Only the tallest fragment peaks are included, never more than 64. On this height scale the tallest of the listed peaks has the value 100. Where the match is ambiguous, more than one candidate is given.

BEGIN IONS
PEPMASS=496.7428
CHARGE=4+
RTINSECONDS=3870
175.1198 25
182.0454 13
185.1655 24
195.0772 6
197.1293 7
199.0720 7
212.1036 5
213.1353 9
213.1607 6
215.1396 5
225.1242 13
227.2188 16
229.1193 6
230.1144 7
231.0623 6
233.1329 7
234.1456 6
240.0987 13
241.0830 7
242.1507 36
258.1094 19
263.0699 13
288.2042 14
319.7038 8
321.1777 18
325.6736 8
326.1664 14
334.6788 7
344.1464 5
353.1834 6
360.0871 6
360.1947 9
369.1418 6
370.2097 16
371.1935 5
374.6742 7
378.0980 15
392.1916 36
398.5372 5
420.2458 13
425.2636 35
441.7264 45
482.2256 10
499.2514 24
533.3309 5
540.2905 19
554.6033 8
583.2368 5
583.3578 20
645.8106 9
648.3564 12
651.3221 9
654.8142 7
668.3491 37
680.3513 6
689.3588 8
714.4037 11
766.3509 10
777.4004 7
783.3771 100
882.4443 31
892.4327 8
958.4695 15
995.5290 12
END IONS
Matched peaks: 175.1198 y1 | 185.1655 internal LV-CO | 213.1353 y3 2+ | 213.1607 internal LV | 225.1242 b2-NH3 | 229.1193 internal LD | 230.1144 internal QE-CO | 231.0623 internal DD | 240.0987 internal QE-H2O | 242.1507 b2 | 258.1094 internal QE | 263.0699 internal DM(+15.99) | 288.2042 y2 | 325.6736 y5-H2O 2+ | 326.1664 y5-NH3 2+ | 334.6788 y5 2+ | 344.1464 internal LDD | 353.1834 b3-NH3 | 360.1947 internal M(+15.99)LV | 370.2097 b3 | 371.1935 internal QEL | 378.0980 internal DDM(+15.99) | 392.1916 y6 2+ | 425.2636 y3 | 441.7264 y7 2+ | 482.2256 b4-NH3 | 499.2514 b4 | 540.2905 y4 | 651.3221 y5-NH3 | 668.3491 y5 | 766.3509 y6-NH3 | 783.3771 y6 | 882.4443 y7 | 995.5290 y8
Peptide call: LQQELDDM(+15.99)LVDQDHLR
Chance of being right: 0.99
PTMs: oxidation on M8
Molecular formula: C82H134N24O31S
Calculated mass: 1982.9368 Da
Explained intensity: 71%
Cleavages seen: 11 of 15
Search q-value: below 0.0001
Residues whose order the peaks leave open: L1-Q2, L5-M8
Likely also present: LLRAEMEDLVSSK [z=3] - 234.1456 y2 | 321.1777 y3 | 420.2458 y4 | 533.3309 y5 | 583.3578 b5 | 648.3564 y6 | 714.4037 b6 | 777.4004 y7 | 958.4695 b8

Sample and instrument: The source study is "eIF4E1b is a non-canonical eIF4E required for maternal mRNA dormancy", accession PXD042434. The sample comes from Danio rerio. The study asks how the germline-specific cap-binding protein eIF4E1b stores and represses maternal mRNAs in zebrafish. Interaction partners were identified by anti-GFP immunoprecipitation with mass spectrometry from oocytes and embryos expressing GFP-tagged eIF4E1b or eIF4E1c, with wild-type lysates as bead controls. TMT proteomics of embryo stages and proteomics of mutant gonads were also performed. Digestion of the proteins employed trypsin. Fragmentation used: HCD.